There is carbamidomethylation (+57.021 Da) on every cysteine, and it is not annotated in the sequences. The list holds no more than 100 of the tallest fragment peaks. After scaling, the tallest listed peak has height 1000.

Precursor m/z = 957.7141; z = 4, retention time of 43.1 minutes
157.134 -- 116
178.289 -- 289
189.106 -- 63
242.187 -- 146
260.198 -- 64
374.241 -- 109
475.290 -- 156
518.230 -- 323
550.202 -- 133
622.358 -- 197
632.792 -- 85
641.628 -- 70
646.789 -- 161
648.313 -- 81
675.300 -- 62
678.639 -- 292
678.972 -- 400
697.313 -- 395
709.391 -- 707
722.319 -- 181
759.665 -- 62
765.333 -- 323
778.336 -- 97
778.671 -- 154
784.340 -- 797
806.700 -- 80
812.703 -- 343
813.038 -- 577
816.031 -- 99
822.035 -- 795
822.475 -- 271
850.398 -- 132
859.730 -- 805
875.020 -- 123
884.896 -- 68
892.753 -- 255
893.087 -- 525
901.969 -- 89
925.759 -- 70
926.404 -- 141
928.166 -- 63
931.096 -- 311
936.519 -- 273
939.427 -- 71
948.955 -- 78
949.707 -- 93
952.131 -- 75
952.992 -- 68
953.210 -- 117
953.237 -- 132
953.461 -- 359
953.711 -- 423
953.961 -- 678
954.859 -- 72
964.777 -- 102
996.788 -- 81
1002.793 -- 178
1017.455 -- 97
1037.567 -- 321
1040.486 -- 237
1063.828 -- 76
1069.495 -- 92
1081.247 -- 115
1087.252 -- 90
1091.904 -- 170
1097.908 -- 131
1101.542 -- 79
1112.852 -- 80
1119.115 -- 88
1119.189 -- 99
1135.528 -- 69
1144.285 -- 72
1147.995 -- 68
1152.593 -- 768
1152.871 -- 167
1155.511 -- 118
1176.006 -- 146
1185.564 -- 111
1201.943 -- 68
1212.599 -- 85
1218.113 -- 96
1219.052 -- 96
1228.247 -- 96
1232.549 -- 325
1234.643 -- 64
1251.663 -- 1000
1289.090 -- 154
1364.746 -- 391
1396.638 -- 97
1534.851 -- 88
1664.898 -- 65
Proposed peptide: VYRNDYDQTHTPMFHQMEGLIVDTNISFTNLK, 99%
Modified residues: none | Explained intensity: 71% | Bonds covered: 21 of 31 | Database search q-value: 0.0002 | Protein: Phenylalanine--tRNA ligase alpha subunit (pheS, P67037) | Protein positions: 193-224
Fragment ions: 242.187: y2-H2O | 260.198: y2 | 374.241: y3 | 475.290: y4 | 622.358: y5 | 646.789: b10^2 | 648.313: b5 | 678.639: b16^3 | 678.972: b16^3 13C | 697.313: b11^2 | 709.391: y6 | 722.319: b17^3 | 765.333: b18^3 | 784.340: b19^3 | 822.035: b20^3 | 822.475: y7 | 859.730: b21^3 | 884.896: b14^2 | 892.753: b22^3 | 893.087: b22^3 13C | 926.404: b7 | 931.096: b23^3 | 936.519: y8 | 952.992: y17-H2O^2 | 953.210: precursor-H2O^4 | 953.461: precursor-NH3^4 | 953.711: precursor-NH3^4 13C | 953.961: precursor-NH3^4 13C2 | 964.777: b24^3 | 1002.793: b25^3 | 1017.455: b16^2 | 1037.567: y9 | 1040.486: b26^3 | 1069.495: b27^3 | 1152.593: y10 | 1155.511: b9 | 1176.006: b19^2 | 1218.113: y21^2 | 1232.549: b20^2 | 1234.643: y11-NH3 | 1251.663: y11 | 1289.090: b21^2 | 1364.746: y12 | 1534.851: y14

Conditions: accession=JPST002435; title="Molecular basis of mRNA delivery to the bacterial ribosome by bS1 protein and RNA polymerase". This one is from Escherichia coli. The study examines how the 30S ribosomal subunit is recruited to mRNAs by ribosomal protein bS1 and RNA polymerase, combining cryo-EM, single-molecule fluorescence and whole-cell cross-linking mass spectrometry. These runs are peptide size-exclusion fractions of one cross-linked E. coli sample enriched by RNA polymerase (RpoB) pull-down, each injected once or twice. Sample conditions: fraction: peptide SEC fraction 6. Cleavage enzyme: trypsin. These are HCD spectra acquired on Orbitrap Fusion Lumos.